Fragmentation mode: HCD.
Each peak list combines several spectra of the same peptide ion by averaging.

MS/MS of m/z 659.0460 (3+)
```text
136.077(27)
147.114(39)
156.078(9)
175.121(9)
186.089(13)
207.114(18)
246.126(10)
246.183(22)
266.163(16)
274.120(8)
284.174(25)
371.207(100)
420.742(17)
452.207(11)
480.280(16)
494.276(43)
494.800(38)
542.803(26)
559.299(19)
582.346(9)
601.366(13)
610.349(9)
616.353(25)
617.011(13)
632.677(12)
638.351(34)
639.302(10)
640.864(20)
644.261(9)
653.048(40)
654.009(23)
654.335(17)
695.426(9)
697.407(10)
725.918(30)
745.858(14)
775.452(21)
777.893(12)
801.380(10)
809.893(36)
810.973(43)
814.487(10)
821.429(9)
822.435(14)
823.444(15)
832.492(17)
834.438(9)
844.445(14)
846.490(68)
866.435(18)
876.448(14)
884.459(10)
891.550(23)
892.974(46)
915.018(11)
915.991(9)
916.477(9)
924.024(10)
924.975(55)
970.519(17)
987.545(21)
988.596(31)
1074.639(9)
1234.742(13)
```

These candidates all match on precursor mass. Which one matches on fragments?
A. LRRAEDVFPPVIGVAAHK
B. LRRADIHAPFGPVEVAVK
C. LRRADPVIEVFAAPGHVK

Final answer: A, LRRAEDVFPPVIGVAAHK.

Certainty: high, 99%
Peak assignments:
147.114: y1
266.163: y2-H2O
284.174: y2
371.207: b6^2+
420.742: b7^2+
494.276: b8^2+
494.800: y10^2+
542.803: b9^2+
582.346: y6
640.864: b11^2+
653.048: parent-H2O^3+
695.426: y7
697.407: b12^2+
725.918: b13^2+
775.452: b14^2+
810.973: b15^2+
823.444: b7-NH3
846.490: b16^2+
891.550: y9
915.018: b17^2+
970.519: b8-NH3
987.545: b8
988.596: y10
1234.742: y12